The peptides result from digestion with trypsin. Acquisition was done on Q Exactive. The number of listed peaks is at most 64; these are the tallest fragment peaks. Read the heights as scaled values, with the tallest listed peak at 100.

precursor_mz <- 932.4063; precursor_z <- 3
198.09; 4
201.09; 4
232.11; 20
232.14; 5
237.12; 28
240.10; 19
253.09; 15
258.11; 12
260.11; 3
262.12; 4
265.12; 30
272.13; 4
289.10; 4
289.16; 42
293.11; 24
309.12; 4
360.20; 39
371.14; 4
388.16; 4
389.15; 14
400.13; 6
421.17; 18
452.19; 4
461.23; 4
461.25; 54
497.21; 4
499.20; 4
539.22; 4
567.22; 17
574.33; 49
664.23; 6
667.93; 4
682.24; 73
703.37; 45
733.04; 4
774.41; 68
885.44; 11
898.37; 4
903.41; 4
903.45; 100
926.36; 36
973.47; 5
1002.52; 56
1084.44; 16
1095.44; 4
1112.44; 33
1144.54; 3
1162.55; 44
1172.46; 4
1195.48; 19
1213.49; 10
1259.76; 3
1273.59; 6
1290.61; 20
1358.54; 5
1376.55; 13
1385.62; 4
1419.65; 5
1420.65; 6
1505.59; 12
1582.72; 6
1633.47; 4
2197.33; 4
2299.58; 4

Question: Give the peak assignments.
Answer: internal EA = 201.09 | internal C[Carbamidomethyl]V-CO = 232.11 | y2 = 232.14 | internal TY-CO = 237.12 | internal EQ-H2O = 240.10 | internal HD = 253.09 | internal EQ = 258.11 | internal C[Carbamidomethyl]V = 260.11 | internal TY = 265.12 | y3-NH3 = 272.13 | internal QC[Carbamidomethyl] = 289.10 | y3 = 289.16 | internal YE = 293.11 | y4 = 360.20 | internal C[Carbamidomethyl]VE-H2O = 371.14 | internal QC[Carbamidomethyl]V = 388.16 | internal C[Carbamidomethyl]VE = 389.15 | internal YEQ = 421.17 | internal DAQH = 452.19 | y5 = 461.25 | internal HDPF = 497.21 | a5 = 539.22 | b5 = 567.22 | y6 = 574.33 | b6-H2O = 664.23 | b6 = 682.24 | y7 = 703.37 | y8 = 774.41 | y9-H2O = 885.44 | a8 = 898.37 | y9 = 903.45 | b8 = 926.36 | y10 = 1002.52 | a9 = 1084.44 | b9 = 1112.44 | y11-H2O = 1144.54 | y11 = 1162.55 | b10-H2O = 1195.48 | b10 = 1213.49 | y12-NH3 = 1273.59 | y12 = 1290.61 | b11-H2O = 1358.54 | b11 = 1376.55 | y13 = 1419.65 | y13 13C = 1420.65 | b12 = 1505.59 | y14 = 1582.72

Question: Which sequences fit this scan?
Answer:
- DDAQHDPFWTYEQC[Carbamidomethyl]VEAELTAGGR | confident